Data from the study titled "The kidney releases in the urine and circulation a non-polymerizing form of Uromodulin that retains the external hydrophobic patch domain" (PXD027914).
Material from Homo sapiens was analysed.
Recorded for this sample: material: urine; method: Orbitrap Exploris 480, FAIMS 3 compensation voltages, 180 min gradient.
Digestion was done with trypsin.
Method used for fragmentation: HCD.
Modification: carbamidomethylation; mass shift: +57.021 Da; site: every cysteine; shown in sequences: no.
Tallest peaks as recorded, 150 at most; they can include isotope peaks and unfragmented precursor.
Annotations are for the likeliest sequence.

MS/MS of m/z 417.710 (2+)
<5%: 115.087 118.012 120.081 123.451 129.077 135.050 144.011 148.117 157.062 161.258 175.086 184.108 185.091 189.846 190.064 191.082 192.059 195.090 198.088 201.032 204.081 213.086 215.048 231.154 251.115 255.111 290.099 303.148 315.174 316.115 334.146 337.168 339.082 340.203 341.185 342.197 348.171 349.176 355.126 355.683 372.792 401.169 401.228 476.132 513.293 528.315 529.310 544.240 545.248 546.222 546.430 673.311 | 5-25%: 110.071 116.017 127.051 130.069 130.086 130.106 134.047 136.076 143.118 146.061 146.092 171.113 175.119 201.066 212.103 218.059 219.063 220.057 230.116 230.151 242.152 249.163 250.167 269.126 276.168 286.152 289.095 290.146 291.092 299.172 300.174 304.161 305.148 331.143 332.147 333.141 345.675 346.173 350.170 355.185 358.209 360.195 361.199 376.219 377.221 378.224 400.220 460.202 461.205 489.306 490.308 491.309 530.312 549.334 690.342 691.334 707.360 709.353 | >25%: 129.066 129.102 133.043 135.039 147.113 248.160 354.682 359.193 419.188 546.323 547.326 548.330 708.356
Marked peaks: y(1) +K at 147.11, y(2) +T at 248.16, y(3) +Q at 376.22, y(4) +L at 489.31, y(5) +G at 546.32, b(2) +GA at 129.07, b(3) +C at 289.10, y(1)-H2O at 129.10, y(1)-NH3 at 130.09, y(2)-H2O at 230.15, y(3)-H2O at 358.21, y(3)-NH3 at 359.19, y(5)-H2O at 528.32, internal GLQ at 299.17, internal CGL at 331.14, internal GLQT at 400.22, immonium C(cam) at 133.04, b(2) isotope at 130.07, y(1)-H2O isotope at 130.11, immonium C(cam) isotope at 134.05, immonium C(cam) 2nd isotope at 135.05, y(1) isotope at 148.12, y(2) isotope at 249.16, y(2) 2nd isotope at 250.17, internal GLQ isotope at 300.17, y(3)-NH3 isotope at 360.20
First choice: GACGLQTK (prob. 99%)
Molecular formula: C33H59N11O12S; Calculated mass: 833.4065 Da; Matched intensity: 39%; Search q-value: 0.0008; Protein: Vitelline membrane outer layer protein 1 homolog (VMO1, Q7Z5L0); Protein's organism: Homo sapiens; Neutral mass: 833.405 Da